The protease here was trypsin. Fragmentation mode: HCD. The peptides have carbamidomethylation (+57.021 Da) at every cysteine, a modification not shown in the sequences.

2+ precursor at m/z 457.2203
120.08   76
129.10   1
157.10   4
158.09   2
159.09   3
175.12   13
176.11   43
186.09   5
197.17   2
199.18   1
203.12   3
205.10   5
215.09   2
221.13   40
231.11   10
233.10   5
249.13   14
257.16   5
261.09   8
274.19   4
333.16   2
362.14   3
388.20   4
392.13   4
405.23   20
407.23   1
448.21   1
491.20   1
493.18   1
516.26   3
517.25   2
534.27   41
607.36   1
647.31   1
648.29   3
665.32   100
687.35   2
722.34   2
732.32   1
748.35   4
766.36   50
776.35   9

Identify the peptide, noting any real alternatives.
FTMEMVR, probability 0.99

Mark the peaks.
y5 = 665.32, imm F = 120.08, y6 = 766.36, y4 = 534.27, a2 = 221.13, y3 = 405.23, b2 = 249.13, y1 = 175.12, b2-H2O = 231.11, int(ME) = 261.09, int(TM-CO) = 205.10, int(TM) = 233.10, y2-NH3 = 257.16, y6-H2O = 748.35, int(MEM) = 392.13, y2 = 274.19, y3-NH3 = 388.20, y4-H2O = 516.26, y5-NH3 = 648.29, int(TM-H2O) = 215.09, y1-NH3 = 158.09, y5^2 = 333.16, prec-H2O^2 = 448.21, y5-H2O = 647.31, int(TMEM) = 493.18, b4-H2O = 491.20

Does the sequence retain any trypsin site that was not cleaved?
None present.

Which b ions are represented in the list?
b2.

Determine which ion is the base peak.
It is y5 at m/z 665.32: the last 5 residues (MEMVR), charge 1+.